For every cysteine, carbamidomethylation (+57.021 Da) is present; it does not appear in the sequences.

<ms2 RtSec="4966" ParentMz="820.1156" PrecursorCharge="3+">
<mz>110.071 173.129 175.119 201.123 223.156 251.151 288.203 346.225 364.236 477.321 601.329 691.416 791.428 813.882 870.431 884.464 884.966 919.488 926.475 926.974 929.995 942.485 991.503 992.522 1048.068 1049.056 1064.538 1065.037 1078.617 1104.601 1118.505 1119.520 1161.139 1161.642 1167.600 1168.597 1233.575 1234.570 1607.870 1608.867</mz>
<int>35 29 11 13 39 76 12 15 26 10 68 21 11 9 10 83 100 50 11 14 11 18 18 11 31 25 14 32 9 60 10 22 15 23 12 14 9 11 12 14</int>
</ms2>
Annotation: {"imm. H": 110.07, "y1": 175.12, "a2": 223.16, "b2": 251.15, "y2": 288.20, "b3-H2O": 346.23, "b3": 364.24, "b4": 477.32, "y5": 601.33, "b6": 691.42, "y15²⁺": 884.46, "y15²⁺ M+1": 884.97, "y17²⁺": 991.50, "y18²⁺": 1048.07, "y19²⁺": 1104.60, "y20²⁺": 1161.14, "y20²⁺ M+1": 1161.64}
Call: HLILVDPWGFPLRPTDPSEIR [fairly high, 90%]
Calculated monoisotopic mass: 2457.3169 Da
Intensity explained: 63%
Backbone bonds with an ion: 8 of 20
Source protein: (Lyso)-N-acylphosphatidylethanolamine lipase (Abhd4, Q8VD66)
Species: Mus musculus
Order not fixed by the main ion series: V5-D6, P7-D16, P17-E19

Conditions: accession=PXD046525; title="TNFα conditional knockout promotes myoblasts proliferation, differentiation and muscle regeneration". The biological source of the sample is Mus musculus. Recorded for this sample: material: primary myoblasts; genotype: floxed control (Tnf flox); time: 2 days differentiation; extract: nuclear protein fraction. Proteolytic enzyme: trypsin. Spectra were acquired by HCD fragmentation; the instrument was Orbitrap Exploris 480.